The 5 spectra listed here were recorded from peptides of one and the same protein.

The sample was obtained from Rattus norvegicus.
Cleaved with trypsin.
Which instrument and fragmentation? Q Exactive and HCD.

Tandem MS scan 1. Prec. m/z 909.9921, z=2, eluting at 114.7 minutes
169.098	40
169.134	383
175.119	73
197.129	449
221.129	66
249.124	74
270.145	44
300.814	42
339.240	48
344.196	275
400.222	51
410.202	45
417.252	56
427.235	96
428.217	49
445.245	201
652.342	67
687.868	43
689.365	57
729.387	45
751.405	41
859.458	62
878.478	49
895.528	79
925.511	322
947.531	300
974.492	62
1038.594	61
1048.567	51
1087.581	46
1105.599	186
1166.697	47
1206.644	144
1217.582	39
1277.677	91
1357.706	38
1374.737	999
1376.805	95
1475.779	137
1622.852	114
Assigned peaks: 175.119 -> y1 +R | 652.342 -> y6 | 751.405 -> y7 +V | 947.531 -> y9 +PV | 1048.567 -> y10 +T | 1105.599 -> y11 +G | 1206.644 -> y12 +T | 1277.677 -> y13 +A | 1374.737 -> y14 +P | 687.868 -> y14^2+ | 1475.779 -> y15 +T | 1622.852 -> y16 +F | 197.129 -> b2 +PV | 344.196 -> b3 +F | 445.245 -> b4 +T | 1087.581 -> y11-H2O | 1357.706 -> y14-NH3 | 729.387 -> y15-H2O^2+ | 427.235 -> b4-H2O | 169.134 -> a2 | 417.252 -> a4 | 169.098 -> internal-PA | 221.129 -> internal-FT-CO | 249.124 -> internal-FT | 270.145 -> internal-TPA | 428.217 -> internal-PATGT
Leading candidate: PVFTPATGTPVVGGLSYR
Certainty: 99%

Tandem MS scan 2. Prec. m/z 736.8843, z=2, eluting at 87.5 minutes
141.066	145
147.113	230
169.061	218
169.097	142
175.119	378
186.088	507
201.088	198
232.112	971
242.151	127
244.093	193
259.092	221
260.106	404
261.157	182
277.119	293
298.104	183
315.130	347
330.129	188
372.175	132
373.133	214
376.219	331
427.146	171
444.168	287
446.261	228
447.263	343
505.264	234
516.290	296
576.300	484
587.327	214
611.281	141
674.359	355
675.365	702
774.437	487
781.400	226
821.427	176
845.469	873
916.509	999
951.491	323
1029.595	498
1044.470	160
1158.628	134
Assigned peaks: 147.113 -> y1 +K | 376.219 -> y3 +TQ | 505.264 -> y4 +E | 576.300 -> y5 +A | 675.365 -> y6 +V | 774.437 -> y7 +V | 845.469 -> y8 +A | 916.509 -> y9 +A | 1029.595 -> y10 +L | 1158.628 -> y11 +Q(deam) | 186.088 -> b2 +AN | 315.130 -> b3 +E | 444.168 -> b4 +Q(deam) | 169.061 -> b2-NH3 | 298.104 -> b3-NH3 | 427.146 -> b4-NH3 | 201.088 -> internal-AE | 242.151 -> internal-AAV | 244.093 -> internal-NE | 259.092 -> internal-EQ(deam) | 372.175 -> internal-EQ(deam)L | 373.133 -> internal-NEQ(deam)
Leading candidate: ANEQ(deam)LAAVVAETQK
Certainty: 99%

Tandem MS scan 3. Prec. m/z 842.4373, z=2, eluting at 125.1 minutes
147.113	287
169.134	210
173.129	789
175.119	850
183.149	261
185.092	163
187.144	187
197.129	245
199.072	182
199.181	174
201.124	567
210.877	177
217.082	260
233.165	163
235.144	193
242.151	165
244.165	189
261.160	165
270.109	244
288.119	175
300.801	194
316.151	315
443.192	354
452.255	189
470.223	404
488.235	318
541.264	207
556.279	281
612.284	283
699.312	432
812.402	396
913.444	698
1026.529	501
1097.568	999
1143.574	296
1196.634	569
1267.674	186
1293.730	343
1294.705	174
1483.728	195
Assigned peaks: 147.113 -> y1 +K | 452.255 -> y4 +FGT | 612.284 -> y5 +C(cam) | 699.312 -> y6 +S | 812.402 -> y7 +L | 913.444 -> y8 +T | 1026.529 -> y9 +L | 1097.568 -> y10 +A | 1196.634 -> y11 +V | 1267.674 -> y12 +A | 201.124 -> b2 +TV | 316.151 -> b3 +N(deam) | 488.235 -> b5 +TA | 470.223 -> b5-H2O | 173.129 -> a2 | 199.072 -> internal-N(deam)T-H2O | 217.082 -> internal-N(deam)T | 242.151 -> internal-AVA | 270.109 -> internal-N(deam)TA-H2O | 288.119 -> internal-N(deam)TA
Leading candidate: TVN(deam)TAVALTLSC(cam)FGTK
Certainty: 99%

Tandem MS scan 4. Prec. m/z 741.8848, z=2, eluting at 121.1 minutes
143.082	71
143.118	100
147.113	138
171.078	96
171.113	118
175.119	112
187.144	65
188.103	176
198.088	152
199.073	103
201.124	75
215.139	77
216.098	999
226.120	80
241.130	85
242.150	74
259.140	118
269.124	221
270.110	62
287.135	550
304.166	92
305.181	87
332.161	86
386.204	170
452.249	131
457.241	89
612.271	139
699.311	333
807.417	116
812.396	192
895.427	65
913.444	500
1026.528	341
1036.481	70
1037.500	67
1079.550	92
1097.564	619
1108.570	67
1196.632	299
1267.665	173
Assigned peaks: 147.113 -> y1 +K | 305.181 -> y3 +GT | 452.249 -> y4 +F | 699.311 -> y6 +SC(cam) | 812.396 -> y7 +L | 913.444 -> y8 +T | 1026.528 -> y9 +L | 1097.564 -> y10 +A | 1196.632 -> y11 +V | 1267.665 -> y12 +A | 216.098 -> b2 +NT | 287.135 -> b3 +A | 386.204 -> b4 +V | 457.241 -> b5 +A | 895.427 -> y8-H2O | 1079.550 -> y10-H2O | 198.088 -> b2-H2O | 199.073 -> b2-NH3 | 269.124 -> b3-H2O | 270.110 -> b3-NH3 | 188.103 -> a2 | 259.140 -> a3 | 143.118 -> internal-AV-CO | 171.113 -> internal-AV | 187.144 -> internal-LT-CO | 201.124 -> internal-LS | 215.139 -> internal-LT | 242.150 -> internal-AVA
Leading candidate: NTAVALTLSC(cam)FGTK
Certainty: 99%

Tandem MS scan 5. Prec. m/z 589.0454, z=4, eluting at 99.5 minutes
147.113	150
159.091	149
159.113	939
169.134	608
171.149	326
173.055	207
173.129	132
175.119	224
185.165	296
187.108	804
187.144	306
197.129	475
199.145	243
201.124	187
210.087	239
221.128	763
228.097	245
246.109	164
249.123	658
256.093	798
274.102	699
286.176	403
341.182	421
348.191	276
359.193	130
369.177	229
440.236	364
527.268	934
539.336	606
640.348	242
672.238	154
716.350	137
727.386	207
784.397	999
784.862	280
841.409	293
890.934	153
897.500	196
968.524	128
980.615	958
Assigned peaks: 175.119 -> y1 +R | 440.236 -> y4 +GHA | 527.268 -> y5 +S | 640.348 -> y6 +I | 727.386 -> y7 +S | 784.397 -> y8 +G | 897.500 -> y9 +I | 968.524 -> y10 +A | 784.862 -> y16^2+ | 841.409 -> y17^2+ +L | 890.934 -> y18^2+ +V | 173.055 -> b2 +N(deam)G | 274.102 -> b3 +T | 256.093 -> b3-H2O | 369.177 -> b4-H2O | 246.109 -> a3 | 286.176 -> internal-SVV | 359.193 -> internal-GTIS
Leading candidate: N(deam)GTISVVLGGDHSM(ox)AIGSISGHAR
Certainty: 95%

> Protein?
Arginase-1 (Arg1, P07824).

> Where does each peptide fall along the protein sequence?
ANEQLAAVVAETQK (76-89), NGTISVVLGGDHSMAIGSISGHAR (90-113), PVFTPATGTPVVGGLSYR (238-255), TVNTAVALTLSCFGTK (292-307), NTAVALTLSCFGTK (294-307).

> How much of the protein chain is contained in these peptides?
The peptides include 72 of the 323 residues of the protein (22%).